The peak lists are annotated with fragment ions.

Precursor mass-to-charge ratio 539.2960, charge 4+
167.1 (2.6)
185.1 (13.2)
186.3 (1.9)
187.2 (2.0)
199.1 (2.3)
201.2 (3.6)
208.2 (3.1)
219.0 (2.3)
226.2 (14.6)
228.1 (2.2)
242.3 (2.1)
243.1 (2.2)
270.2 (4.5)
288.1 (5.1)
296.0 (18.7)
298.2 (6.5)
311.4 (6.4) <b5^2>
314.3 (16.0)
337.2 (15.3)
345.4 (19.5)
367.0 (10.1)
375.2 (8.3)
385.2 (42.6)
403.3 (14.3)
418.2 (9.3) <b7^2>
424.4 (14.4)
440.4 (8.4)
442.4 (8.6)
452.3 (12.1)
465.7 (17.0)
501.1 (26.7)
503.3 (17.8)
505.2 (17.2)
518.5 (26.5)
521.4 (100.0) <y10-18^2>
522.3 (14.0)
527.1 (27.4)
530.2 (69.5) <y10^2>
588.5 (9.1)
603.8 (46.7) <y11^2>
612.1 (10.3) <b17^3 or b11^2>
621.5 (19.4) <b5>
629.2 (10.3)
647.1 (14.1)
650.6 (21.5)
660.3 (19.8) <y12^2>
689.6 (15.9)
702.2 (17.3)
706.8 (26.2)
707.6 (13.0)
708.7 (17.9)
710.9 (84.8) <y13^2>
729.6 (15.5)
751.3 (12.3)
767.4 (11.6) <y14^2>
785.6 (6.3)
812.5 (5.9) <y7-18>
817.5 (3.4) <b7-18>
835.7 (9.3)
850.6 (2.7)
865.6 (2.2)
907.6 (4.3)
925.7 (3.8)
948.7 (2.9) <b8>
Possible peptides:
  HIPC(cam)LITIFGATGDLSHR(+10)K(+8) (confidence 90%)
PTMs: carbamidomethylation on C4, a heavy SILAC label on R18 and a heavy SILAC label on K19; Chemical formula: C83[13C]12H154N22[15N]6O26S; Calculated mass: 2153.1534 Da; Error: +0.7 ppm; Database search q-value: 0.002; From protein: Glucose-6-phosphate 1-dehydrogenase (zwf, A0A0H3KGM7); Residues: 7-25; Precursor neutral mass: 2153.155 Da; Residues the ladder does not order: H1-L5, G10-K19

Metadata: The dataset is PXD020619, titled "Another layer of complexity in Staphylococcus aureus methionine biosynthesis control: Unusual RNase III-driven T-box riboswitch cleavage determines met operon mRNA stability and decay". The biological source of the sample is Staphylococcus aureus subsp. aureus str. Newman. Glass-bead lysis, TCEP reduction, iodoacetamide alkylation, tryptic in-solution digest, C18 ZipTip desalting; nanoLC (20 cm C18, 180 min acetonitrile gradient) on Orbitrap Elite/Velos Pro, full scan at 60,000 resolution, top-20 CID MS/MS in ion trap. Experimental condition: strain: Newman; material: cells; medium: chemically defined medium without methionine; treatment: methionine addition after methionine deprivation; dose: 10 mM methionine. Protease for the digest: trypsin. Fragments were measured at unit resolution, so match them within 0.5 m/z.